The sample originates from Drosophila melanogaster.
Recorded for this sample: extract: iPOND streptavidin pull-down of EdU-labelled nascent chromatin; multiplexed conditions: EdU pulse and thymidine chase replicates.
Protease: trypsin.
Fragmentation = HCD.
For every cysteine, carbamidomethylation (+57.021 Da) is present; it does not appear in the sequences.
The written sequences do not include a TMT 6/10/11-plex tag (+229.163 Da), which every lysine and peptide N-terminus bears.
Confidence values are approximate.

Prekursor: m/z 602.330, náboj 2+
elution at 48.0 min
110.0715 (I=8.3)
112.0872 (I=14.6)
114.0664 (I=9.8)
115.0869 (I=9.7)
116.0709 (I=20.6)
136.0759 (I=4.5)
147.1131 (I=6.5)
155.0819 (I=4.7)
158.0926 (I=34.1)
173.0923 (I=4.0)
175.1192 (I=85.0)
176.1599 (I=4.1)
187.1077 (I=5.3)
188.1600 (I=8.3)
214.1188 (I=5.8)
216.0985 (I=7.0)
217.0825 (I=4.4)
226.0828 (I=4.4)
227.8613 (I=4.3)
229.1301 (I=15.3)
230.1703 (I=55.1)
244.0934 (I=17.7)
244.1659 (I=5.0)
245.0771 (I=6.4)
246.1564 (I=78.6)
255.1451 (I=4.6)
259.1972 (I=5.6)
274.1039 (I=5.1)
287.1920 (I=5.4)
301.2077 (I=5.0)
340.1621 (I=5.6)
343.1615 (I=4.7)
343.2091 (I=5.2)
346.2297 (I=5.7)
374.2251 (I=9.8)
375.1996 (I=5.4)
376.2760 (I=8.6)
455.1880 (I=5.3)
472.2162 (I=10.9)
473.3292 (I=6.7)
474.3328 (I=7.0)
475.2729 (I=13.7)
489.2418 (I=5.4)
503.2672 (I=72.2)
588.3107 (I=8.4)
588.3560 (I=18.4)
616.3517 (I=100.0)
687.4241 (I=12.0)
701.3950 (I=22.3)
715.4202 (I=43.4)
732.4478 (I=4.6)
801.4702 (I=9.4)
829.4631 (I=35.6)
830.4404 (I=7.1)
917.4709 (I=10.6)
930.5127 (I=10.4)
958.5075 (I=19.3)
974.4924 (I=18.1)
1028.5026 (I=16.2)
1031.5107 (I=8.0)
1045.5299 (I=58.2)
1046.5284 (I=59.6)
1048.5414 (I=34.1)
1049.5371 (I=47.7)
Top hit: GSELVNEAR (99%)
Backbone bonds with an ion: 8 of 8
Protein match: RE01590p (Dmel\CG13126, Q9VL60)
Residues: 305-313
Species: Drosophila melanogaster
Neutral mass: 1202.645 Da
Order not fixed by the main ion series: none
Fragment ions: 175.1192 y1, 246.1564 y2, 375.1996 y3, 489.2418 y4, 588.3107 y5, 701.3950 y6, 830.4404 y7, 917.4709 y8, 287.1920 b1, 374.2251 b2, 503.2672 b3, 616.3517 b4, 715.4202 b5, 829.4631 b6, 958.5075 b7, 158.0926 y1-NH3, 229.1301 y2-NH3, 472.2162 y4-NH3, 259.1972 a1, 346.2297 a2, 475.2729 a3, 588.3560 a4, 687.4241 a5, 801.4702 a6, 930.5127 a7, 214.1188 internal-VN, 216.0985 internal-NE-CO, 217.0825 internal-SE, 226.0828 internal-NE-H2O, 244.0934 internal-NE, 343.1615 internal-VNE, 112.0872 imm R-NH3, 230.1703 whole tag